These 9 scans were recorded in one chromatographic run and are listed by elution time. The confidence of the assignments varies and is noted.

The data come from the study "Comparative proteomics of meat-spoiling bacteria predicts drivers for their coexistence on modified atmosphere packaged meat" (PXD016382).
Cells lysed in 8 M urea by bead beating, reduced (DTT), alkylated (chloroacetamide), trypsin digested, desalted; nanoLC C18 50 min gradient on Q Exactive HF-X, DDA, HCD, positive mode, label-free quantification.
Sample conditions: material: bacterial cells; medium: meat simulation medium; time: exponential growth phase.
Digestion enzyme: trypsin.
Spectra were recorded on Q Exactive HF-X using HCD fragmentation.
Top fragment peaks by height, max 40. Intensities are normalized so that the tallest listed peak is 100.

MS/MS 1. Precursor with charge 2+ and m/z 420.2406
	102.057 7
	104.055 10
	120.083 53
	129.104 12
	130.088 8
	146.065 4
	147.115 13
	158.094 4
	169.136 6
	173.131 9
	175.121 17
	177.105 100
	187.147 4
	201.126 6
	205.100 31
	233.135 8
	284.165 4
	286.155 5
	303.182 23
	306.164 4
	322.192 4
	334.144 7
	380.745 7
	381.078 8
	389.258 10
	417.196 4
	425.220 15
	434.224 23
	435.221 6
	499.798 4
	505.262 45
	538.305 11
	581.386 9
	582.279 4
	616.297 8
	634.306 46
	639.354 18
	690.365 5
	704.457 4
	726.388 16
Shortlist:
* LSTLYSR, probability 0.99
PTMs: none; Share of listed intensity explained: 17%
Peak labels:
mz,ion
158.094,y1-NH3+
173.131,a2+
175.121,y1+
201.126,b2+
284.165,b3-H2O+
425.220,y3+
538.305,y4+
639.354,y5+
726.388,y6+
Probable co-eluting peptide: GFEAMGAR [z=2] - b2+ 205.100, y3+ 303.182, b3+ 334.144, y4+ 434.224, y5+ 505.262, y6+ 634.306

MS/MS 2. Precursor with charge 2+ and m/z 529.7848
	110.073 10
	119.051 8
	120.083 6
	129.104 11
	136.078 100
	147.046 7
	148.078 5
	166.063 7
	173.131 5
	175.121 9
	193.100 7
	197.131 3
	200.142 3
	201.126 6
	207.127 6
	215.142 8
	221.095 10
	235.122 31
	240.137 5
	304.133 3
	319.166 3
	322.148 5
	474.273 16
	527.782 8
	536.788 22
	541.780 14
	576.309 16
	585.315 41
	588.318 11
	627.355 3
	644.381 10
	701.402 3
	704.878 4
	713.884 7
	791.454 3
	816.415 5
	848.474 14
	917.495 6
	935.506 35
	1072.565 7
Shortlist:
* ELDLGLENR, probability 0.90
PTMs: none; Share of listed intensity explained: 7%; Protein's organism: Carnobacterium maltaromaticum
Peak labels:
mz,ion
175.121,y1+
215.142,a2+
588.318,y5+
701.402,y6+
816.415,y7+

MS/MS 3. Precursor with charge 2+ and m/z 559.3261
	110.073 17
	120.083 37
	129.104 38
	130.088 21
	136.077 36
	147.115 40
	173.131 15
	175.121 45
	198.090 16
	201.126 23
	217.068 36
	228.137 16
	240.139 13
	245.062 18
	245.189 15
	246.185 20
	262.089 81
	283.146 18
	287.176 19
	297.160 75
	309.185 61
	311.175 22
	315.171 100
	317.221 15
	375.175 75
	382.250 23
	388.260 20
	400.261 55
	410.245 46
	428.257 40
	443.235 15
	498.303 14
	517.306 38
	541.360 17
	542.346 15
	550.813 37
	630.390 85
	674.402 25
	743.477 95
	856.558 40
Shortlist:
* M[+15.9949]NLLIEAAVK, probability 0.99
PTMs: oxidation on M1; Share of listed intensity explained: 47%; Protein's organism: Carnobacterium maltaromaticum
Peak labels:
mz,ion
129.104,y1-H2O+
130.088,y1-NH3+
147.115,y1+
198.090,b2-CH4SO+
228.137,int NL
245.062,b2-NH3+
246.185,y2+
262.089,b2+
311.175,b3-CH4SO+
317.221,y3+
375.175,b3+
388.260,y4+
517.306,y5+
550.813,parent-NH3++
630.390,y6+
743.477,y7+
856.558,y8+

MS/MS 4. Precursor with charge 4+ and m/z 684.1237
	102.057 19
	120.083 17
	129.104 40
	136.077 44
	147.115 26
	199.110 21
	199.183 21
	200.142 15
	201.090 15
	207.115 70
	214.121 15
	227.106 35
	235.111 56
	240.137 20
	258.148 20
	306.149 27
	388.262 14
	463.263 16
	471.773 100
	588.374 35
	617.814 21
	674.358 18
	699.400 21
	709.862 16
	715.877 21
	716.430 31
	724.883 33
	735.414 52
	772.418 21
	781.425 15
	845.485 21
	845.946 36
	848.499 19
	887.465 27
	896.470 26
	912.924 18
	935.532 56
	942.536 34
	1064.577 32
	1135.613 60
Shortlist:
* ADEKPENSLLHITIETPEQSLLQK, probability 0.90
PTMs: none; Share of listed intensity explained: 50%; Protein's organism: Carnobacterium maltaromaticum
Peak labels:
mz,ion
102.057,imm(E)
129.104,y1-H2O+
147.115,y1+
199.110,int TP
227.106,int PE
258.148,y2-NH3+
388.262,y3+
463.263,y8-NH3++
471.773,y8++
588.374,y5+
617.814,b11++
674.358,b12++
715.877,b13-H2O++
724.883,b13++
772.418,b14-H2O++
781.425,b14++
845.485,y7+
845.946,b15++
887.465,b16-H2O++
896.470,b16++
942.536,y8+

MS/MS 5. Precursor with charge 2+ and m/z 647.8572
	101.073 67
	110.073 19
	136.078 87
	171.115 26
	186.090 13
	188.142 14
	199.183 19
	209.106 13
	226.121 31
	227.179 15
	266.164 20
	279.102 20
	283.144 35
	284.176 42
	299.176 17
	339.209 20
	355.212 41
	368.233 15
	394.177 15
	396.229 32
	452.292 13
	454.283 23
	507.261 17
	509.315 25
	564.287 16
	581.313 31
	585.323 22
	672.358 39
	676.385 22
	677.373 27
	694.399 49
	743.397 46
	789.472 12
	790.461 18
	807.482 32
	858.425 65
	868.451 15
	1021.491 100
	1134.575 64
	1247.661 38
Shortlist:
* EAIIAYLEGSTK, probability 0.60
* AEITALVQYISS, probability 0.05
* another sequence or form, probability 0.35
More than one sequence is compatible with the scan.
Peak labels, taking the likeliest candidate:
mz,ion
136.078,imm(Y)
868.451,y8+

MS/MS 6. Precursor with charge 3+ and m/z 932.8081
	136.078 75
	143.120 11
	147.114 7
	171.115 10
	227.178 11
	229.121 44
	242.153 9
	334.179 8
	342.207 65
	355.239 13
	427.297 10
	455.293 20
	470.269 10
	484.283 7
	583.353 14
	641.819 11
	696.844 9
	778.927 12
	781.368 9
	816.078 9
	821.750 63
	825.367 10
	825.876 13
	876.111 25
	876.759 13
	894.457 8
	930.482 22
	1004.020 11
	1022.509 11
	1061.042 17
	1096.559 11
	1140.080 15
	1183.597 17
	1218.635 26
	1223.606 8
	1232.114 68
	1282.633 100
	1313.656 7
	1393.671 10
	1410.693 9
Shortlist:
* GIYPSSANFSTDLHSLGQYIQEGRR, probability 0.90
PTMs: none; Share of listed intensity explained: 46%
Peak labels:
mz,ion
136.078,imm(Y)
143.120,a2+
171.115,b2+
334.179,b3+
778.927,y13++
821.750,y22+++
876.111,y23+++
930.482,y16++
1004.020,y17++
1061.042,y18++
1096.559,y19++
1140.080,y20++
1183.597,y21++
1223.606,y22-NH3++
1232.114,y22++
1313.656,y23++

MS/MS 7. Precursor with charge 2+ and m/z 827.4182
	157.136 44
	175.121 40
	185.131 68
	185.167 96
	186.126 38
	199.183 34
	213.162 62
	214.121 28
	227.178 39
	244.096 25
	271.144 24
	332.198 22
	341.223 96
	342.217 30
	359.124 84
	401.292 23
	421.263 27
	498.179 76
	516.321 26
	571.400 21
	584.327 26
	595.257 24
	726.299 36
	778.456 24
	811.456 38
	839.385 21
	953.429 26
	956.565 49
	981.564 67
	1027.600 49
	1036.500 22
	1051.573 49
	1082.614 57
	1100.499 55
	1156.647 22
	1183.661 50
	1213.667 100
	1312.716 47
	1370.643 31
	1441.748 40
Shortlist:
* DQDMIC[+57.0215]IYVAIGQK, probability 0.90
PTMs: carbamidomethylation on C6; Share of listed intensity explained: 13%; Protein's organism: Carnobacterium maltaromaticum
Peak labels:
mz,ion
244.096,b2+
332.198,y3+
359.124,b3+
516.321,y5+
778.456,y7+
1051.573,y9+
Probable co-eluting peptide: LVEETTGLNLYFVR [z=2] - y1+ 175.121, b2+ 213.162, y3+ 421.263, y4+ 584.327, y6+ 811.456, y8+ 981.564, y9+ 1082.614, y10+ 1183.661, y11+ 1312.716, y12+ 1441.748

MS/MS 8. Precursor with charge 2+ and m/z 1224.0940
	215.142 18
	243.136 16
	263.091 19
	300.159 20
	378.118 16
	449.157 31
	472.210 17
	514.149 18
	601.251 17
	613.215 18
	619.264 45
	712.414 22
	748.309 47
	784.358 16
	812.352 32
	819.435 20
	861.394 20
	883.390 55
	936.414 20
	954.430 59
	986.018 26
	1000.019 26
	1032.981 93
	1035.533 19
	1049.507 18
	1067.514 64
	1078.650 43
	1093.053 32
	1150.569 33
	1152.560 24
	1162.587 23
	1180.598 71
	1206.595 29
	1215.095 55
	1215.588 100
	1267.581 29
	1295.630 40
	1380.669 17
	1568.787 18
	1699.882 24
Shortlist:
* ELTSEDHAALIDKYIEGLADDE, probability 0.99
PTMs: none; Share of listed intensity explained: 78%; Protein's organism: Carnobacterium maltaromaticum
Peak labels:
mz,ion
215.142,a2+
243.136,b2+
263.091,y2+
300.159,int IEG
378.118,y3+
449.157,y4+
601.251,y6-H2O+
619.264,y6+
748.309,y7+
784.358,a7+
812.352,b7+
861.394,y8+
883.390,b8+
936.414,b9-H2O+
954.430,b9+
1000.019,b18++
1035.533,b19++
1049.507,b10-H2O+
1067.514,b10+
1093.053,b20++
1150.569,b21++
1152.560,y10+
1162.587,b11-H2O+
1180.598,b11+
1215.095,parent-H2O++
1215.588,parent-NH3++
1267.581,y11+
1295.630,b12+
1380.669,y12+
1568.787,b14-H2O+
1699.882,b15+

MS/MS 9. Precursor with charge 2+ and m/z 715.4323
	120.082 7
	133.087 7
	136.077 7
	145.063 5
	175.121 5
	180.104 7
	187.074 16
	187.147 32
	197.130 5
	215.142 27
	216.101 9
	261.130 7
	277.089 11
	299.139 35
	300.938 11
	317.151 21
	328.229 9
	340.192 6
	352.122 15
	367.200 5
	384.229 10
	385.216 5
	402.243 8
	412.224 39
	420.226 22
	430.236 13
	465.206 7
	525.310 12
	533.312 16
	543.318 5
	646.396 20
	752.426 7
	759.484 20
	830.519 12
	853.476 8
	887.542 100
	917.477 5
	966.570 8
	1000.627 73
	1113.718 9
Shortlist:
* SGATILGAILLGTSR, probability 0.90
* SGATIIGAIILGTSR, probability 0.10
These differ only by I and L, which have the same mass.
PTMs: none; Share of listed intensity explained: 66%
Peak labels, taking the likeliest candidate:
mz,ion
145.063,b2+
175.121,y1+
216.101,b3+
299.139,b4-H2O+
317.151,b4+
402.243,a5+
412.224,b5-H2O+
420.226,y4+
430.236,b5+
525.310,b6-H2O+
533.312,y5+
543.318,b6+
646.396,y6+
759.484,y7+
830.519,y8+
887.542,y9+
1000.627,y10+
1113.718,y11+
Probable co-eluting peptide: TLLADPELLLM[+15.9949]EG [z=2] - b2+ 215.142, b3+ 328.229, y3+ 352.122, y4+ 465.206, b8+ 853.476, y8+ 917.477, b9+ 966.570